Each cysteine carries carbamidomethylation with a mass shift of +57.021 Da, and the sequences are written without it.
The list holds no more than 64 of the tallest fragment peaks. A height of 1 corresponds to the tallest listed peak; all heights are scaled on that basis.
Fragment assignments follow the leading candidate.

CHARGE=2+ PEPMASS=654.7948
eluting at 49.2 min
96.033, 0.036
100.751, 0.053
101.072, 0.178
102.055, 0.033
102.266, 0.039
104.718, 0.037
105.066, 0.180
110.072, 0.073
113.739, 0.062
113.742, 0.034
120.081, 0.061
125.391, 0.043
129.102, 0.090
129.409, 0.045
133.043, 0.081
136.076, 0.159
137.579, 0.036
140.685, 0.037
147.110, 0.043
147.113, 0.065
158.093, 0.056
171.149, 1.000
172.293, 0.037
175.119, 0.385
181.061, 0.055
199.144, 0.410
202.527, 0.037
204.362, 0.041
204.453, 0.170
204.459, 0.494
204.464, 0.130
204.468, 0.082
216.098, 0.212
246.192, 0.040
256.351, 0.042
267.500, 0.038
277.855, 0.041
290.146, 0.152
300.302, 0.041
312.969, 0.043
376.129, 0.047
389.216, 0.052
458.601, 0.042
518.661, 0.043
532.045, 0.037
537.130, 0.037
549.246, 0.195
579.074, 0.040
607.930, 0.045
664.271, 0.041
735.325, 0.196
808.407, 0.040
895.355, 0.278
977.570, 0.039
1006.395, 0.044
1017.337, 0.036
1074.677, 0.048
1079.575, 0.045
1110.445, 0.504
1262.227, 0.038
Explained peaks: 171.149 -> a2 | 1110.445 -> y8 | 199.144 -> b2 | 175.119 -> y1 | 895.355 -> y6 | 216.098 -> int(SQ) | 735.325 -> y5 | 549.246 -> y4 | 101.072 -> imm. Q | 290.146 -> y2 | 133.043 -> imm. C(cam) | 158.093 -> y1-NH3 | 389.216 -> y3 | 376.129 -> int(SQC) | 1006.395 -> y7-NH3
Suggested sequence: VVSQCWCVDR
Confidence in the match: 99%
Alternatives: n/a
Modifications: only the fixed ones | Molecular formula: C54H85N17O17S2 | Calculated monoisotopic mass: 1307.5751 Da | Mass error: -0.0 ppm | Bonds covered: 7 of 9 | Neutral mass: 1307.575 Da | Order not shown by the fragments: S3-Q4

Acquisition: Enzyme used for proteolysis: trypsin. Which instrument? Q Exactive.